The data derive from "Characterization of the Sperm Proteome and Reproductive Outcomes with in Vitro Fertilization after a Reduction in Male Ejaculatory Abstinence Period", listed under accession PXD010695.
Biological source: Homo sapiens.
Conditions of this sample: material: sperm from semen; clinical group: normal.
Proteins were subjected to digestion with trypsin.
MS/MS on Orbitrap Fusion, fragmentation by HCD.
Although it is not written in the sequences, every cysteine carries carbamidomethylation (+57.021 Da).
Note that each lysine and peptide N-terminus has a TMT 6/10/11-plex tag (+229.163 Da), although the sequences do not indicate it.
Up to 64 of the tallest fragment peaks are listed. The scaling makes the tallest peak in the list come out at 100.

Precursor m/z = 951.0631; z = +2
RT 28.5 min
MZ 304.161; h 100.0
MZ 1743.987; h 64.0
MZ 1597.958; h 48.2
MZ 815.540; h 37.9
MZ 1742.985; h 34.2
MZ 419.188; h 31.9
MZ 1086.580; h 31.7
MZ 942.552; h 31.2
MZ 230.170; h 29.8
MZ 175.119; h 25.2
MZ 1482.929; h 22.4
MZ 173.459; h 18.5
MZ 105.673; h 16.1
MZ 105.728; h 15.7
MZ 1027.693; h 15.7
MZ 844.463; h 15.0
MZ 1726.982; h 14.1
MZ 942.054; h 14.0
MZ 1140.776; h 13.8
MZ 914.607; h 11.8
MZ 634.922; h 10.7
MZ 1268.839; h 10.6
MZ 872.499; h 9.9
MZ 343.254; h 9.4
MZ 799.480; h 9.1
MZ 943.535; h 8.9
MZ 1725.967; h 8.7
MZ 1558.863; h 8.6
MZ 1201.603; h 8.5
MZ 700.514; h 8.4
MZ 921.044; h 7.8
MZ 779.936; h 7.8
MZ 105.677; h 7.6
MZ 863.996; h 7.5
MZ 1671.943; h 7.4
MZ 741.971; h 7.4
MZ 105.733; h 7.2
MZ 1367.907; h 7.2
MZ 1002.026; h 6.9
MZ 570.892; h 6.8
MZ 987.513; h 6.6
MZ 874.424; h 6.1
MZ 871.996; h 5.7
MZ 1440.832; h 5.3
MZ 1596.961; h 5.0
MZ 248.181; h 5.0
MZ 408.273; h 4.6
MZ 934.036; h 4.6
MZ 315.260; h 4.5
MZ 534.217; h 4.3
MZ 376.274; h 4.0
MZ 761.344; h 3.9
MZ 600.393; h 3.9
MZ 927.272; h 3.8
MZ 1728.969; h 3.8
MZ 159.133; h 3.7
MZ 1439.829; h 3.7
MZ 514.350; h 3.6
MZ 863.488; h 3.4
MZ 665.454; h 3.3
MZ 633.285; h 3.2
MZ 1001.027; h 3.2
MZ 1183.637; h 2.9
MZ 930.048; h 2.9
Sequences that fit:
1) LKDVLLQVDDER - 0.99
Formula: C78[13C]8H147N19[15N]2O26; Monoisotopic mass: 1900.1035 Da; Precursor error: +4.3 ppm; Bonds covered: 11 of 11; Protein match: Myosin-9 (MYH9, P35579); Residues: 1844-1855; Precursor neutral mass: 1900.112 Da
Peak identities:
* 175.119 = y_1
* 230.170 = whole tag
* 304.161 = y_2
* 315.260 = a_1
* 343.254 = b_1
* 419.188 = y_3
* 534.217 = y_4
* 570.892 = b_6++
* 633.285 = y_5
* 634.922 = b_7++
* 700.514 = b_2
* 741.971 = b_9++
* 761.344 = y_6
* 779.936 = y_11++
* 799.480 = b_10++
* 815.540 = b_3
* 863.996 = b_11++
* 874.424 = y_7
* 914.607 = b_4
* 942.054 = precursor-H2O++
* 942.552 = precursor-NH3++
* 987.513 = y_8
* 1027.693 = b_5
* 1086.580 = y_9
* 1140.776 = b_6
* 1201.603 = y_10
* 1268.839 = b_7
* 1367.907 = b_8
* 1482.929 = b_9
* 1558.863 = y_11
* 1597.958 = b_10